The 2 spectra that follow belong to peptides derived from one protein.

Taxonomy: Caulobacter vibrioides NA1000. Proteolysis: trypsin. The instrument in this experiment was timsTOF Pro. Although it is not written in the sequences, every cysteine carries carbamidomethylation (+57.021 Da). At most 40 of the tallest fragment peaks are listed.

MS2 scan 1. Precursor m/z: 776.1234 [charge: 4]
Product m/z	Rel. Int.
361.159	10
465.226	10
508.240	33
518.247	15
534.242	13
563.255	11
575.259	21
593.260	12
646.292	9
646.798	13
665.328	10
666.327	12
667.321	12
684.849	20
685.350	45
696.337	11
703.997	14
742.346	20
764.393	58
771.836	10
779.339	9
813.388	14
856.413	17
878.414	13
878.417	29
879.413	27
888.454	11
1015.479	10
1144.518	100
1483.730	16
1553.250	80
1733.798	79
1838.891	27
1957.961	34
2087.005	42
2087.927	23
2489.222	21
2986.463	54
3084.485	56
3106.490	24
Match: DGPHSVWVHEFVLDDPAGEHIVFDEVR
Confidence in the match: 0.99
Annotation: y4 (518.247) | y5 +F (665.328) | y6 +V (764.393) | y12++ (684.849) | y13 +D (1483.730) | y15++ +LD (856.413) | y17 +FV (1957.961) | y18 +E (2087.005) | y18+++ (696.337) | y26 (2986.463) | b6 (593.260) | b7 +W (779.339) | b8 +V (878.417) | b9 +H (1015.479) | b9++ (508.240) | b10 +E (1144.518) | b11++ +F (646.292) | b15 (1733.798) | b19 (2087.927) | b20+++ +H (742.346) | b6-H2O (575.259) | b11++ isotope (646.798) | b8 isotope (879.413)

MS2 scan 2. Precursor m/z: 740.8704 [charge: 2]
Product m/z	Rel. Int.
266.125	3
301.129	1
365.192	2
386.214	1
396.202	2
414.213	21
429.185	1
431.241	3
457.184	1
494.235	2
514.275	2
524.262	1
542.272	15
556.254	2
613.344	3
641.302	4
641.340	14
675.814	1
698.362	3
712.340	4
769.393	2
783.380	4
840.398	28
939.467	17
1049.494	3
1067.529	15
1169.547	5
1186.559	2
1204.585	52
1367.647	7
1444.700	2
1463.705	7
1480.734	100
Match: LYHQVGAAFGFDR
Confidence in the match: 0.99
Annotation: y4 (494.235) | y5 +F (641.302) | y6 +A (712.340) | y7 +A (783.380) | y8 +G (840.398) | y9 +V (939.467) | y10 +Q (1067.529) | y11 +H (1204.585) | y12 +Y (1367.647) | b3 +LYH (414.213) | b4 +Q (542.272) | b5 +V (641.340) | b6 +G (698.362) | b7 +A (769.393) | y12-NH3++ (675.814) | b3-H2O (396.202) | b4-H2O (524.262) | a3 (386.214) | a4 (514.275) | a5 (613.344) | precursor (1480.734) | int. HQ (266.125) | int. YH (301.129) | int. HQV (365.192) | int. YHQ (429.185)

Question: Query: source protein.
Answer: NAD-specific glutamate dehydrogenase GdhZ (gdhZ, A0A0H3C571).